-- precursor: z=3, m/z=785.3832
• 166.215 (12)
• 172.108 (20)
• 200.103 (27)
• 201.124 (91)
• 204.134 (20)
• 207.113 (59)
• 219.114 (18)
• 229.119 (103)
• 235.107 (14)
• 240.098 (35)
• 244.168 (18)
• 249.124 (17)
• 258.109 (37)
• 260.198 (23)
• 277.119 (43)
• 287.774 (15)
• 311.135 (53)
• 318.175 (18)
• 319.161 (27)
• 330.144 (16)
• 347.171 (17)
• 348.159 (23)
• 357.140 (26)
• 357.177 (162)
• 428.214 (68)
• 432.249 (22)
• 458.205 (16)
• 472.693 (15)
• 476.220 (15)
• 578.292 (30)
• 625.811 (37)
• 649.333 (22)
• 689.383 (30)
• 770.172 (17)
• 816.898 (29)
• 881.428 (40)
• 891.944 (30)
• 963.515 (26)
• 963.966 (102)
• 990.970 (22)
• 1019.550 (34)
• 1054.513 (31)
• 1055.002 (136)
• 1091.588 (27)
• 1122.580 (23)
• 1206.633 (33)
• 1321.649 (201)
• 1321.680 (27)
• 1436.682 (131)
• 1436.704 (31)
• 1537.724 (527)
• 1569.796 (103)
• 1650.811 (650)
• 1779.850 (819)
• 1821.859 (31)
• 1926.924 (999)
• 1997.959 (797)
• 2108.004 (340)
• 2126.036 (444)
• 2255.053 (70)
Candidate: VEQAFELTDASAERSAAGC(cam)TIK
Confidence in the match: firm, 99%
Calculated mass: 2353.1220 Da
Bonds covered: 14 of 21
Assigned peaks: internal QA-CO = 172.108; internal QA = 200.103; a2 = 201.124; internal AF = 219.114; b2 = 229.119; internal EQ-H2O = 240.098; internal FE-CO = 249.124; internal EQ = 258.109; y2 = 260.198; internal FE = 277.119; internal QAF = 347.171; b3 = 357.177; b4 = 428.214; y5 = 578.292; y12^2 = 625.811; y6 = 649.333; y16-H2O^2 = 816.898; y17-H2O^2 = 881.428; y9 = 963.515; y18^2 = 963.966; y19-NH3^2 = 990.970; y20-H2O^2 = 1054.513; y20-NH3^2 = 1055.002; y13 = 1321.649; y14 = 1436.682; y15 = 1537.724; y16 = 1650.811; y17 = 1779.850; y18 = 1926.924; y19 = 1997.959; y20-H2O = 2108.004; y20 = 2126.036; y21 = 2255.053

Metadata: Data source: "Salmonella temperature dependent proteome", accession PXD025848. The sample comes from Salmonella enterica subsp. enterica serovar Typhimurium str. 14028S. The study examines how Salmonella Typhimurium adapts its proteome to growth outside the host, combining nutrient-rich (LB) or minimal (PCN) medium with growth temperatures from 8 °C to 37 °C. Whole-cell lysates of wild-type cultures at late-log phase were analysed by label-free quantification, with three biological replicates per condition. Each lower temperature was compared with 37 °C in the same medium. Sample details: strain: 14028s (NCTC 12023); genotype: wild type; material: whole cell lysate; treatment: growth temperature 20 °C; medium: LB medium. The proteins were cleaved with trypsin. MS instrument: Q Exactive.